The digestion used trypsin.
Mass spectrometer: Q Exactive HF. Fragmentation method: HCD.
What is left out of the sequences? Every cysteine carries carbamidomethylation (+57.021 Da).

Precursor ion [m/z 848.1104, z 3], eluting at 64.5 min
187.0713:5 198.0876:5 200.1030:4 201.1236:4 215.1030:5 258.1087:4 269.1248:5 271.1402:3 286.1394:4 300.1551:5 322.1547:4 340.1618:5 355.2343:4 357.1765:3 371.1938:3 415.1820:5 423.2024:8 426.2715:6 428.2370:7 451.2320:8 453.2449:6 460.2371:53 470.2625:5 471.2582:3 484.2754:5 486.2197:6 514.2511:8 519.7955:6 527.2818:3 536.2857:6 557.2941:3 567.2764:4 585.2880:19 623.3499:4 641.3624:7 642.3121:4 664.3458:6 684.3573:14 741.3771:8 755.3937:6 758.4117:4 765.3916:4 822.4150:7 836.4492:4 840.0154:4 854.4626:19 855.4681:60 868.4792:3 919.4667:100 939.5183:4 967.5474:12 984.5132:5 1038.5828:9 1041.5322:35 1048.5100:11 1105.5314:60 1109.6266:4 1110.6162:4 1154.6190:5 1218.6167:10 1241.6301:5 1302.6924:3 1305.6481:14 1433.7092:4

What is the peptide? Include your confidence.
{"VDLGEAVGIIAAQSIGEPGTQLTM(+15.99)R": "very high, 99%"}

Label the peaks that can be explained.
y2 at 322.15, y3 at 423.20, y4 at 536.29, y5 at 664.35, y6 at 765.39, y7 at 822.42, y8 at 919.47, y8^2 at 460.24, y9 at 1048.51, y10 at 1105.53, y11 at 1218.62, y12 at 1305.65, y13 at 1433.71, b2 at 215.10, b5 at 514.25, b6 at 585.29, b7 at 684.36, b8 at 741.38, b9 at 854.46, b10 at 967.55, b11 at 1038.58, b12 at 1109.63, y7-64 at 758.41, y8-64 at 855.47, y8-64^2 at 428.24, y8-18^2 at 451.23, y9-64 at 984.51, y10-64 at 1041.53, y11-64 at 1154.62, b6-18 at 567.28, b9-18 at 836.45, a6 at 557.29, int(GE) at 187.07, int(AQ) at 200.10, int(SI) at 201.12, int(GEA) at 258.11, int(AAQ) at 271.14, int(DLG) at 286.14, int(LGE) at 300.16, int(GIIA) at 355.23, int(GEAV) at 357.18, int(LGEA) at 371.19, int(DLGE) at 415.18

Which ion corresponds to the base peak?
The annotation at m/z 919.4667 is y8, which stands for the last 8 residues (PGTQLTMR), charge 1+.